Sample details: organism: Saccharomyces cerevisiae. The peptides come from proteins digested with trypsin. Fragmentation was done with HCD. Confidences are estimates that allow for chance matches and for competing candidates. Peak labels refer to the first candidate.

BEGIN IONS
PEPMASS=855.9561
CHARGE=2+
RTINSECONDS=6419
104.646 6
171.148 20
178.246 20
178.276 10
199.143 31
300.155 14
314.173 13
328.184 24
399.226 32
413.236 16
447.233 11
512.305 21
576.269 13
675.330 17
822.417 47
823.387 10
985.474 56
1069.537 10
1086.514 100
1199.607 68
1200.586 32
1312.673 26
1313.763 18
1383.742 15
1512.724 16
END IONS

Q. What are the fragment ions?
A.
- 447.233: y4
- 576.269: y5
- 675.330: y6
- 822.417: y7
- 985.474: y8
- 1086.514: y9
- 1199.607: y10
- 1312.673: y11
- 1383.742: y12
- 199.143: b2
- 328.184: b3
- 399.226: b4
- 512.305: b5
- 171.148: a2
- 300.155: internal VEA
- 413.236: internal VEAL

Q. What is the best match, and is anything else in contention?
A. VVEALLTYFVETGNR
ID confidence: firm, 99%

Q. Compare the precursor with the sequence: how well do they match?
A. We calculate m/z 855.9567, so the error is -0.7 ppm.

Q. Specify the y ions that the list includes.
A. y4, y5, y6, y7, y8, y9, y10, y11 and y12.

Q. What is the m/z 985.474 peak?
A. m/z 985.474 = y8; the last 8 residues (YFVETGNR), charge 1+.

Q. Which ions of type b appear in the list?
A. b2, b3, b4 and b5.